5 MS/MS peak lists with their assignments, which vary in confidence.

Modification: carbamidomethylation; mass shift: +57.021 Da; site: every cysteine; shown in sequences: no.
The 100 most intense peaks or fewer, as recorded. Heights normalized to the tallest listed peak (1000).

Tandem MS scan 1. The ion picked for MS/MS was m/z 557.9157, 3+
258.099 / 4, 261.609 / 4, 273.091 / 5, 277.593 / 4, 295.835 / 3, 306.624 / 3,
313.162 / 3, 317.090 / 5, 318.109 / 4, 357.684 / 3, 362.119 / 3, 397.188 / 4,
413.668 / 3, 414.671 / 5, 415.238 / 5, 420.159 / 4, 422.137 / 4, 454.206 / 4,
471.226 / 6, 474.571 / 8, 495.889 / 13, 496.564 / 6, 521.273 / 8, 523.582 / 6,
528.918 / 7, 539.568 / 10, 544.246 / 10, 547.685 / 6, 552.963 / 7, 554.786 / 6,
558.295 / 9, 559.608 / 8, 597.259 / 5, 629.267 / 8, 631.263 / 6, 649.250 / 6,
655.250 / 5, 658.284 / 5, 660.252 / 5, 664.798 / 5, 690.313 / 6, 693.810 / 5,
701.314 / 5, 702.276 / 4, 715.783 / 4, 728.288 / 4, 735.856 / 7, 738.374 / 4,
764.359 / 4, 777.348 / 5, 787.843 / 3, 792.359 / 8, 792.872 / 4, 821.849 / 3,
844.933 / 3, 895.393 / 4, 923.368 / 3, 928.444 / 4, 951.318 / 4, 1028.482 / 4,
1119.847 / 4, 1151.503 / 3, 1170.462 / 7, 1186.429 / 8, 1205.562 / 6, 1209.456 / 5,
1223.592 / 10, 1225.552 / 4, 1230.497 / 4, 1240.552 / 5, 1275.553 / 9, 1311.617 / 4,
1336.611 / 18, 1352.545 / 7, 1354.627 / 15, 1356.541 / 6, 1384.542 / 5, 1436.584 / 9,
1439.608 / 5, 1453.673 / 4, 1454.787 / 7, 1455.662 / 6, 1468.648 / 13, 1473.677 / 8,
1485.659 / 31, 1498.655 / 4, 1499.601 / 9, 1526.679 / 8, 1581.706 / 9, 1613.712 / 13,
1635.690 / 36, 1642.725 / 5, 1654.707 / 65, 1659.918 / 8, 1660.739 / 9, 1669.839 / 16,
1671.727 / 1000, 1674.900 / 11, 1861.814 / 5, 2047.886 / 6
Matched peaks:
y7++ 415.238
y10 +D(+37.95)LQ 1223.592
y11 +M 1354.627
y12 +M 1485.659
b3 +GEM 318.109
b12 1384.542
y10-H2O 1205.562
y11-H2O 1336.611
y12-NH3 1468.648
a12 1356.541
precursor 1671.727
Top hit: GEMMDLQHGSLFLR plus a calcium ion in place of two protons (+37.947 Da), site not determined
Reliability: 0.40
Competing matches: anything else 0.60

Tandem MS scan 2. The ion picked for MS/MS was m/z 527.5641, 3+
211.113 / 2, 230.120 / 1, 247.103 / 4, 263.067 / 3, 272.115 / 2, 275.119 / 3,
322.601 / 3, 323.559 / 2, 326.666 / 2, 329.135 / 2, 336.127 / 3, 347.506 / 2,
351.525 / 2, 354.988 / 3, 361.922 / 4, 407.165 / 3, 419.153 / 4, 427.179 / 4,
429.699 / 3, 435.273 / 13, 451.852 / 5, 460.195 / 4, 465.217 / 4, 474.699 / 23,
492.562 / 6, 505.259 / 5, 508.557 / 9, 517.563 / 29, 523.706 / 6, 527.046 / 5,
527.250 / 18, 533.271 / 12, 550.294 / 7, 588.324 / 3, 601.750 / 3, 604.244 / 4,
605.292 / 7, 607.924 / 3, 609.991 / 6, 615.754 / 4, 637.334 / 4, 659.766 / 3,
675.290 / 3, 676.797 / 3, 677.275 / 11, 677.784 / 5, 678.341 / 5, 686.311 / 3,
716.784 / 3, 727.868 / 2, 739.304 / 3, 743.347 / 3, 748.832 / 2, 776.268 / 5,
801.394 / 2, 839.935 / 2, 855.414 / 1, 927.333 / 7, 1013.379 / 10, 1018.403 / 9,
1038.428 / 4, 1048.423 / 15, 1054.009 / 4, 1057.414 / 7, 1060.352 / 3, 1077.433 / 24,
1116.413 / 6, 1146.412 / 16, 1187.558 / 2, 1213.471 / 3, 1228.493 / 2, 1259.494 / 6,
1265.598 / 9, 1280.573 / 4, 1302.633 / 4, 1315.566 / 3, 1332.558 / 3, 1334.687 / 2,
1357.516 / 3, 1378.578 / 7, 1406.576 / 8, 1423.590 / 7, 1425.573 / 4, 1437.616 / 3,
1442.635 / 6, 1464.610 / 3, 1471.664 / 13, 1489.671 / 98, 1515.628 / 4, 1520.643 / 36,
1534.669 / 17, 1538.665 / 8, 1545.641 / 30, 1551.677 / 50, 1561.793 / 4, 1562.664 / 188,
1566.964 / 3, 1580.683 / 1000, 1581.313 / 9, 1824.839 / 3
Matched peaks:
y3 +LFR 435.273
y4 +D 550.294
y5 +S 637.334
y8 +E(+37.96)LC 1077.433
y10++ +FE 677.275
b5++ 336.127
b9 1146.412
b10 +L 1259.494
b11 +F 1406.576
y4-NH3 533.271
b7-NH3 927.333
b8-H2O 1013.379
a11 1378.578
precursor 1580.683
Top hit: ARFEELCSDLFR with a potassium ion in place of a proton (+37.956 Da) (unlocalised)
Reliability: 0.40
Competing matches: anything else 0.60

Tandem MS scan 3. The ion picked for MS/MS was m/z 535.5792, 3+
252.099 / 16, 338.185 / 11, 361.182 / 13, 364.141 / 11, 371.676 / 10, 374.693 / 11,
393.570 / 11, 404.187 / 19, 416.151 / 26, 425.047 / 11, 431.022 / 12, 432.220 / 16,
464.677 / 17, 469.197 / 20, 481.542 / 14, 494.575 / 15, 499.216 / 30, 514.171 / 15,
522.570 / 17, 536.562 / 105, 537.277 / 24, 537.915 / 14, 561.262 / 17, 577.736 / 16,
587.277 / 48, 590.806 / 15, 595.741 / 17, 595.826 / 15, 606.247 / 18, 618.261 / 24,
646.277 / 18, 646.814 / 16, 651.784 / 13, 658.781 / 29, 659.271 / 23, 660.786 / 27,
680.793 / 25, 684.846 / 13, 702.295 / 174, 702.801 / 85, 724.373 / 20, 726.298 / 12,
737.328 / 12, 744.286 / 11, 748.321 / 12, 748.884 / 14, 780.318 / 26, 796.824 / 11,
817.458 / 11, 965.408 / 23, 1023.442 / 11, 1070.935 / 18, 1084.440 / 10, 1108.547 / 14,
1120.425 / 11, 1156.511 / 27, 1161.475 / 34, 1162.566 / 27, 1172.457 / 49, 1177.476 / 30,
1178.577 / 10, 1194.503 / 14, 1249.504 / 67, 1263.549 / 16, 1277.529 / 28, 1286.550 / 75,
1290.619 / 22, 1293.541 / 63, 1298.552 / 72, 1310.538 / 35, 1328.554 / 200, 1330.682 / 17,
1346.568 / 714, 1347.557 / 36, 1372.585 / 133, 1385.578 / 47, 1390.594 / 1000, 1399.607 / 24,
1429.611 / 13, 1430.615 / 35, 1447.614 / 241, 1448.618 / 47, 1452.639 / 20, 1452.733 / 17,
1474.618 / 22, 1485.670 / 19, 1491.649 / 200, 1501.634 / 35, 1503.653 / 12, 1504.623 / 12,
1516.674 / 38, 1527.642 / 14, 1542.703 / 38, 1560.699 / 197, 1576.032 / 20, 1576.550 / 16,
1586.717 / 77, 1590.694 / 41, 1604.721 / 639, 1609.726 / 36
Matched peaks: nothing assigned
Top hit: not identified

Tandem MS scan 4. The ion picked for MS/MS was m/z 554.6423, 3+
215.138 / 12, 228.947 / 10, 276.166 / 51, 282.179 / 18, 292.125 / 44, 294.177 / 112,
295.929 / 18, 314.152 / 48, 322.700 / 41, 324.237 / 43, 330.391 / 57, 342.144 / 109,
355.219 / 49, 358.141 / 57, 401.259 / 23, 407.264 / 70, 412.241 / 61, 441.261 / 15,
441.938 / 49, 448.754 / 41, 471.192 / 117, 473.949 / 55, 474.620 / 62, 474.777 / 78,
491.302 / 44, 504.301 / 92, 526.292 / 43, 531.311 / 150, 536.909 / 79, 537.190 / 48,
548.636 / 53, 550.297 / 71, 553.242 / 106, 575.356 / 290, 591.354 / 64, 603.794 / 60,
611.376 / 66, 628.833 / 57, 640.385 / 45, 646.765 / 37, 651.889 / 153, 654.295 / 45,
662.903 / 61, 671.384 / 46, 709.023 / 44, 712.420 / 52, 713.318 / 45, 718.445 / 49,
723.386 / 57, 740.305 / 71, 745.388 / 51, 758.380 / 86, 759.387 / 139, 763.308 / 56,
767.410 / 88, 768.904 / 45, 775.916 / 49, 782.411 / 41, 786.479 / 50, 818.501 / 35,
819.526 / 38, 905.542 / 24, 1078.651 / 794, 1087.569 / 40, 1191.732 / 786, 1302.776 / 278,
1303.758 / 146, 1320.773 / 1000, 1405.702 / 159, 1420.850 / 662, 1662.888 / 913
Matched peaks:
y2 +FK 294.177
y3 +L 407.264
y5 +PA 575.356
y6 +H 712.420
y8++ +LR 491.302
y9 +P 1078.651
y10 +L 1191.732
y11 +E(-18.01) 1302.776
y11++ 651.889
b4 471.192
b9 1087.569
y9-NH3++ 531.311
b3-H2O 342.144
precursor-H2O+++ 548.636
int(PAL) 282.179
int(PLRH) 504.301
Top hit: EMVE(-18.01)LPLRHPALFK
Reliability: 0.85
Competing matches: anything else 0.15
Calculated mass: 1660.9123 Da; Precursor mass error: -4.4 ppm; Order not shown by the fragments: E1-V3, L7-R8, P10-A11, F13-K14

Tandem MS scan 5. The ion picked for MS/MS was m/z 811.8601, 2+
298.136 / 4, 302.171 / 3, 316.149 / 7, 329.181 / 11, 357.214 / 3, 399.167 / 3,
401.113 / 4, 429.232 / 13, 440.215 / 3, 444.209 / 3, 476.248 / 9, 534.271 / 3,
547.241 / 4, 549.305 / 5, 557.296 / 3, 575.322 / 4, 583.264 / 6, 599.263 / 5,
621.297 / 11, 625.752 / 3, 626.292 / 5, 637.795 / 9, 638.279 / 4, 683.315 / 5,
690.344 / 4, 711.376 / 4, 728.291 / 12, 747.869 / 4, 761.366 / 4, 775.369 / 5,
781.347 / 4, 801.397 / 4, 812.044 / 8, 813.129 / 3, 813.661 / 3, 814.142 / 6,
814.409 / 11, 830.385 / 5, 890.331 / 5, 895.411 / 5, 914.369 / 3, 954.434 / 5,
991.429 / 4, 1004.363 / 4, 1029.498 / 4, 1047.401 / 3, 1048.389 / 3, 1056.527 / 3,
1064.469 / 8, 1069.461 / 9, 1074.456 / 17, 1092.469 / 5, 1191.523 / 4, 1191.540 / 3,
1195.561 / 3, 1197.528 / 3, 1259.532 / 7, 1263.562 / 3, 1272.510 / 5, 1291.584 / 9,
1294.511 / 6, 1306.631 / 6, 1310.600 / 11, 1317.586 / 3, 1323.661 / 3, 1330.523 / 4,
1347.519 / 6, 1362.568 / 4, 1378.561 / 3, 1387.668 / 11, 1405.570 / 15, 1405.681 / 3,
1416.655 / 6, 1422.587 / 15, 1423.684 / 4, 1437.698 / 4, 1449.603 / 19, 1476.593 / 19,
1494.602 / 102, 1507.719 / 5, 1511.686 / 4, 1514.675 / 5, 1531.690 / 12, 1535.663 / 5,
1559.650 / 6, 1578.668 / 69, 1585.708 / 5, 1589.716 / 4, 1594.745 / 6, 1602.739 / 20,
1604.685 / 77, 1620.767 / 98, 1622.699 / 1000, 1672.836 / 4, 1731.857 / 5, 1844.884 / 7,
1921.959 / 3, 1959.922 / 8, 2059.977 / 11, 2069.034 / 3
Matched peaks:
y5 549.305
y7 +WC 895.411
y8 +D(+37.96) 1048.389
y10 +FV 1294.511
y11 +Q 1422.587
y12 +I 1535.663
b3 +SIQ 329.181
b4 +F 476.248
b5 +V 575.322
b6 +D(+37.96) 728.291
b7 +W 914.369
b10 +CPT 1272.510
b12 +GF 1476.593
y11-NH3 1405.570
precursor 1622.699
Top hit: SIQFVDWCPTGFK plus a potassium ion in place of a proton (+37.956 Da), site not determined
Reliability: 0.40
Competing matches: anything else 0.60

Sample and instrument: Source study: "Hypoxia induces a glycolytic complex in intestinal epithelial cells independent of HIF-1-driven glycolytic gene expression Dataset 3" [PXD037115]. Taxonomy: Homo sapiens. The digest was prepared with trypsin. Acquisition instrument: Q Exactive. Where isotope peaks gave a fragment's charge, it was converted to its singly charged m/z.